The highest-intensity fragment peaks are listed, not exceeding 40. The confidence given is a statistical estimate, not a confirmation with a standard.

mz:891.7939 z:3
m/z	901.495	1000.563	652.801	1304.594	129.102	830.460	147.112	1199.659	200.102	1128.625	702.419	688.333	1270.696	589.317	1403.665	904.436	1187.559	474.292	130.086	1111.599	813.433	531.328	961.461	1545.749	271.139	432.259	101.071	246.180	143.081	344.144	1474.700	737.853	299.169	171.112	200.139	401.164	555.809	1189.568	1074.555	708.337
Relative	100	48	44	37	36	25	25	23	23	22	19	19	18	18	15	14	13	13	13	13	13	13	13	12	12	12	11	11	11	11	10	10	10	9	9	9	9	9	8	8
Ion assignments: 101.07: Q immonium, 129.10: y1-H2O, 130.09: y1-NH3, 143.08: int. AA, 147.11: y1, 171.11: int. GL, 200.10: int. AQ, 246.18: y2, 271.14: int. AAQ, 299.17: int. AQV, 344.14: int. VDE, 401.16: int. GLDD, 432.26: b4, 474.29: y4, 531.33: b5, 555.81: y10-H2O^2, 589.32: y5, 652.80: b12^2, 737.85: b14^2, 813.43: y7-NH3, 830.46: y7, 901.50: y8, 904.44: b8, 961.46: b9, 1000.56: y9, 1111.60: y10-NH3, 1128.63: y10, 1189.57: b11, 1199.66: y11, 1270.70: y12, 1304.59: b12, 1403.67: b13, 1474.70: b14, 1545.75: b15
Sequence: KFGVVDEEGLDDVAAQVAQLDDLVK
Match confidence: 0.99
PTMs: none
Molecular formula: C117H189N29O42
Monoisotopic mass: 2672.3545 Da
Matched intensity: 90%
Protein: AAA+ ATPase domain-containing protein (AXG93_146s1020, A0A176W7G6)
Residues: 400-424
Taxon: Marchantia polymorpha
Residues the ladder does not order: K1-V4, D6-E8, L10-D11, Q19-L20, D22-L23

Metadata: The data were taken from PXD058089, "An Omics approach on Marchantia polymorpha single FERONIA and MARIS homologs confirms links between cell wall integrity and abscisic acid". Sample organism: Marchantia polymorpha. Recorded for this sample: run type: fraction series; material: thallus with rhizoids; pooled conditions: Tak-1, Tak-2, Mpfer-1, Mpmri-1; extract: strong cation exchange fractionation; fraction: SCX fraction 8. The digesting enzyme was trypsin. Tandem mass spectra were obtained on Q Exactive Plus by means of HCD fragmentation.